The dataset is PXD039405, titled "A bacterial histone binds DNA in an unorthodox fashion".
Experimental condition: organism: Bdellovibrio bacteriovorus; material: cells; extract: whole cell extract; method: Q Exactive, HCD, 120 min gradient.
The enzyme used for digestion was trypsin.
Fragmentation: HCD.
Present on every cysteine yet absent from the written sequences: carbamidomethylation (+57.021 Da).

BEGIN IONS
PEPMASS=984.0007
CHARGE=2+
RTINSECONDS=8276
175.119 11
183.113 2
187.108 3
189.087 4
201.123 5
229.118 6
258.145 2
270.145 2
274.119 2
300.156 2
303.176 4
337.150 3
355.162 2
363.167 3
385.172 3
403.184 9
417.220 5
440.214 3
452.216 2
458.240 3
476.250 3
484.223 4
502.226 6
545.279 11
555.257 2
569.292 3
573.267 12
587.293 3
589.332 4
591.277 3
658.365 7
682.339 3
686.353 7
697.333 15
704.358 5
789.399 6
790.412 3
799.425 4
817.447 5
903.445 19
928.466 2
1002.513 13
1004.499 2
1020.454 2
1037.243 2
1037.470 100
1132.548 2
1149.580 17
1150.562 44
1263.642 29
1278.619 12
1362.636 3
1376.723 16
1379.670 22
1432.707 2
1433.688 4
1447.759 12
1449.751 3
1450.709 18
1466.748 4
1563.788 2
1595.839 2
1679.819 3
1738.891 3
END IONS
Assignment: EVGSFALLIPQDLYMDR [0.99]
Formula: C89H139N21O27S
Monoisotopic mass: 1965.9870 Da
Intensity explained: 57%
Cleavages seen: 8 of 16
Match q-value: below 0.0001
Taxon: Bdellovibrio bacteriovorus
Precursor neutral mass: 1965.987 Da
Order not fixed by the main ion series: E1-V2, G3-F5, P10-D12, L13-D16
Interpreted peaks: 1037.470: y8, 1150.562: y9, 1263.642: y10, 1376.723: y11, 697.333: y5, 573.267: b6-18, 1447.759: y12, 175.119: y1, 686.353: b7-18, 789.399: y13-17^2, 502.226: b5-18, 229.118: b2, 201.123: a2, 704.358: b7, 817.447: b8, 591.277: b6, 363.167: GSFA internal, 1738.891: y15, 355.162: b4-18, 1132.548: y9-18, 1020.454: y8-17, 258.145: a3